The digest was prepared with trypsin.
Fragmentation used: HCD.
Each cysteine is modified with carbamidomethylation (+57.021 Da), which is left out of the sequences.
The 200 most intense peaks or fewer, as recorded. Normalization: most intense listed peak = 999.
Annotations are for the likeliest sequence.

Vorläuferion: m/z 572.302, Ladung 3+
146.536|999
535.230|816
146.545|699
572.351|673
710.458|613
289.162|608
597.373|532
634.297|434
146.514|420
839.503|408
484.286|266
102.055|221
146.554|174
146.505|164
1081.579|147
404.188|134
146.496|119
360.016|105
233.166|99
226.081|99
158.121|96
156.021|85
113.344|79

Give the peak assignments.
289.16 y2; 404.19 y3; 535.23 y4; 634.30 y5; 484.29 b4; 597.37 b5; 710.46 b6; 839.50 b7; 102.06 Imm-E

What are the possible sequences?
IRVDILENQVMDNR, probability 99%